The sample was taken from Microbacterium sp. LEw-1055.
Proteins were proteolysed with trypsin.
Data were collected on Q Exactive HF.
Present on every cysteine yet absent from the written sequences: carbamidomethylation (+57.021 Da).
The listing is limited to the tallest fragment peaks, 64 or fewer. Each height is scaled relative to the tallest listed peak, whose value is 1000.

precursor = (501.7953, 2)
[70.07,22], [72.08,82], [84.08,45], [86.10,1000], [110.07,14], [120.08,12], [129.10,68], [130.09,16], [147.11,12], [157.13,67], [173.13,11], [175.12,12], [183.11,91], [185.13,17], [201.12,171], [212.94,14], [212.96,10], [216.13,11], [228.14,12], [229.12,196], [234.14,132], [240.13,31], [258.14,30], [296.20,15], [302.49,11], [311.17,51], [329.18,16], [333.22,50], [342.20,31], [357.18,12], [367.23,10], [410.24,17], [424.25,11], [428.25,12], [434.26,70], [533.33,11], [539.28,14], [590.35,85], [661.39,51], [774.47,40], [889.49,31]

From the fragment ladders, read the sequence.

With m/z 501.7953 and charge 2+, the precursor has a neutral mass of 1001.576 Da.

y ions: C-terminus first, starting mass water plus a proton (19.018):
y1 147.11: +128.09 = K
y2 234.14: +87.03 = S
y3 333.22: +99.08 = V
y4 434.26: +101.04 = T
y5 533.33: +99.07 = V
y6 590.35: +57.02 = G
y7 661.39: +71.04 = A
y8 774.47: +113.08 = L/I
y9 889.49: +115.02 = D
The whole peptide (MH+) lies 113.09 above the last y ion, matching L/I

b series | from N-terminus | start H+ (1.007):
b2 229.12: +228.11 = a gap consistent with D + L/I, or E + V, or M + P
b3 342.20: +113.08 = L/I

IDLAGVTVSK matches; calculated mass 1001.576 Da. The masses do not tell L from I, so that choice is not read from the ladders.

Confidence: almost certain
Fragment assignments: imm. V 72.08, imm. K-NH3 84.08, imm. L/I 86.10, y1-H2O 129.10, y1-NH3 130.09, y1 147.11, LA-CO internal 157.13, LA internal 185.13, a2 201.12, y2-H2O 216.13, AGV internal 228.14, b2 229.12, y2 234.14, GVT-H2O internal 240.13, GVT internal 258.14, AGVT internal 329.18, y3 333.22, b3 342.20, DLAG internal 357.18, y4 434.26, y5 533.33, y6 590.35, y7 661.39, y8 774.47, y9 889.49